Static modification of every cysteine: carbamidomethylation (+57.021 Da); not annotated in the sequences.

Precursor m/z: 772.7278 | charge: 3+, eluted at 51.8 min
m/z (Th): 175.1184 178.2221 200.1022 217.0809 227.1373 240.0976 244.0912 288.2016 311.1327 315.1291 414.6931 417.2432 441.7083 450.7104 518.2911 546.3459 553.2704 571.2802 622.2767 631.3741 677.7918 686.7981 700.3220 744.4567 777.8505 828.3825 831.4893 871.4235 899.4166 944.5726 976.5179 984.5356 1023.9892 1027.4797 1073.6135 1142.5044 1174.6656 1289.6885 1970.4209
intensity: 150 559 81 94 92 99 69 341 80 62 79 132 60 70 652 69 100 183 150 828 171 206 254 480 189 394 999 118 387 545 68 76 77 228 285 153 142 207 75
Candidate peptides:
#1 ERGEVEQAQDTELSILTEIR, 0.99
Modified residues: none | Chemical formula: C96H162N28O38 | Calculated monoisotopic mass: 2315.1605 Da | Matched intensity: 85% | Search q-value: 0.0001 | Protein match: Large-conductance mechanosensitive channel (mscL, I7G7T0) | Taxon: Mycolicibacterium smegmatis | Measured neutral mass: 2315.162 Da | Order taken from the database: E1-V5
Fragment ions:
175.1184  y1+
200.1022  internal-QA
217.0809  internal-DT
244.0912  internal-QD
288.2016  y2+
315.1291  internal-AQD
414.6931  b7++
417.2432  y3+
518.2911  y4+
553.2704  b5-H2O+
571.2802  b5+
622.2767  b11++
631.3741  y5+
677.7918  b12-H2O++
686.7981  b12++
700.3220  b6+
744.4567  y6+
777.8505  b14-H2O++
828.3825  b7+
831.4893  y7+
871.4235  a8+
899.4166  b8+
944.5726  y8+
1027.4797  b9+
1073.6135  y9+
1142.5044  b10+
1174.6656  y10+
1289.6885  y11+

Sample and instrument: Sample organism: Mycolicibacterium smegmatis. Recorded for this sample: material: cells; genotype: ApeB-FLAG; treatment: anhydrotetracycline induction; dose: 10 ng/mL anhydrotetracycline; time: stationary phase (24 h); medium: Middlebrook 7H9 with 0.2% glycerol and 0.05% Tween 80; extract: anti-FLAG immunoprecipitation eluate. Peptides were produced with trypsin as the protease. Acquired on Orbitrap Fusion Lumos with HCD.